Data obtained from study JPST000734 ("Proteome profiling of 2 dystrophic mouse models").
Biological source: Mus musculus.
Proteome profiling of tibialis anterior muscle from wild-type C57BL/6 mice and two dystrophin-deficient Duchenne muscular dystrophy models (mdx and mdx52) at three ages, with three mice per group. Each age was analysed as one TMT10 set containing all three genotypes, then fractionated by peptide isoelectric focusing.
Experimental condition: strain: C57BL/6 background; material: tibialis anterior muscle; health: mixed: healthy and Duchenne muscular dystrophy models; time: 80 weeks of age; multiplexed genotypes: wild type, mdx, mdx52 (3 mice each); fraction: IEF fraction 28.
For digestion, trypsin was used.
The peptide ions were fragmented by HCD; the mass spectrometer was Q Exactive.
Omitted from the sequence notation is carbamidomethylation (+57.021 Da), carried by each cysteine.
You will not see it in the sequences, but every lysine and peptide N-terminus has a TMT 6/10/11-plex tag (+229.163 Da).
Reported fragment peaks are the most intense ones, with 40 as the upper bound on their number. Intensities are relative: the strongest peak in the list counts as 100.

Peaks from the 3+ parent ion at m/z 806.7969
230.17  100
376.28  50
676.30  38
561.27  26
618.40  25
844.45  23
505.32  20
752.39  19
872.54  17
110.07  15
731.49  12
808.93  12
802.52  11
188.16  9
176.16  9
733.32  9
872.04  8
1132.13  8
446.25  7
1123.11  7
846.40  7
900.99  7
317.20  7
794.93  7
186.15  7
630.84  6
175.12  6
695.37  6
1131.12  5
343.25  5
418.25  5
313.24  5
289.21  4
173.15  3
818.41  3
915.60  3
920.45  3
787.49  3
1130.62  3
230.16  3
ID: SEDDGIGKENLAILEK [99%]
Modifications: only the fixed ones
Formula: C97[13C]12H183N22[15N]3O35
Precursor error: +2.8 ppm
Matched intensity: 78%
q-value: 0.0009
From protein: Ubiquitin-conjugating enzyme E2 Q1 (Ube2q1, Q7TSS2)
Taxon: Mus musculus
Interpreted peaks:
- whole tag, 230.17
- a1, 289.21
- b1, 317.20
- y1, 376.28
- a2, 418.25
- b2, 446.25
- y2, 505.32
- b3, 561.27
- y3, 618.40
- b8^2+, 630.84
- b4, 676.30
- b9^2+, 695.37
- y4, 731.49
- b5, 733.32
- b10^2+, 752.39
- y5, 802.52
- b11^2+, 808.93
- a6, 818.41
- b12^2+, 844.45
- b6, 846.40
- y12^2+, 872.04
- b13^2+, 900.99
- y6, 915.60